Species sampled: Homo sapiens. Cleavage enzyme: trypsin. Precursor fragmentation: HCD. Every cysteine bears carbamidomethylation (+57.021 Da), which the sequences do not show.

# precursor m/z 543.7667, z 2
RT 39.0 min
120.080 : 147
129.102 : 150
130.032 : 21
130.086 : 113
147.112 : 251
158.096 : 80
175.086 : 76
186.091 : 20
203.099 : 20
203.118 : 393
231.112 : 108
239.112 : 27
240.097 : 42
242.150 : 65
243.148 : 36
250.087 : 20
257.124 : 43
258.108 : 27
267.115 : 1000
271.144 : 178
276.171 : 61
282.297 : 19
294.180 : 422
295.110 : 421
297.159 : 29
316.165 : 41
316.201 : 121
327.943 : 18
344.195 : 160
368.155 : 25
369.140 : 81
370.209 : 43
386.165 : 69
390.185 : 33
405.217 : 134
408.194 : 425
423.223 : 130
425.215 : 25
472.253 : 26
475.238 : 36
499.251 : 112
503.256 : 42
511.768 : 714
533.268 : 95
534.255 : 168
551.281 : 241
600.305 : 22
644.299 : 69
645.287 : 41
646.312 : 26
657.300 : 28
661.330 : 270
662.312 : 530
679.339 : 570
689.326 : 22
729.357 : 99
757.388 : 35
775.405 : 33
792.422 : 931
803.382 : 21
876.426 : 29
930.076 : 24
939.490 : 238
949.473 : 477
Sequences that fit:
#1 M[Oxidation]FIQQEFK [firm]
Mods: oxidation on M1 | Chemical formula: C50H75N11O14S | Intensity explained: 78% | Backbone bonds with an ion: 7 of 7 | Protein: Tripartite motif-containing protein 44 (TRIM44, Q96DX7) | Taxon: Homo sapiens | Neutral mass: 1085.519 Da | Order taken from the database: none
Interpreted peaks:
| m/z | ion |
|---|---|
| 120.08 | immonium F |
| 129.10 | y1-H2O |
| 130.09 | y1-NH3 |
| 147.11 | y1 |
| 231.11 | b2-CH4SO |
| 240.10 | internal QE-H2O |
| 242.15 | internal IQ |
| 257.12 | internal QQ |
| 258.11 | internal QE |
| 267.12 | a2 |
| 276.17 | y2-H2O |
| 294.18 | y2 |
| 295.11 | b2 |
| 344.20 | b3-CH4SO |
| 368.16 | internal QQE-H2O |
| 370.21 | internal IQQ |
| 386.17 | internal QQE |
| 390.19 | b3-H2O |
| 408.19 | b3 |
| 423.22 | y3 |
| 472.25 | b4-CH4SO |
| 499.25 | internal IQQE |
| 511.77 | precursor-CH4SO^2+ |
| 533.27 | y4-H2O |
| 534.26 | y4-NH3 |
| 551.28 | y4 |
| 661.33 | y5-H2O |
| 662.31 | y5-NH3 |
| 679.34 | y5 |
| 729.36 | b6-CH4SO |
| 792.42 | y6 |
| 876.43 | b7-CH4SO |
| 939.49 | y7 |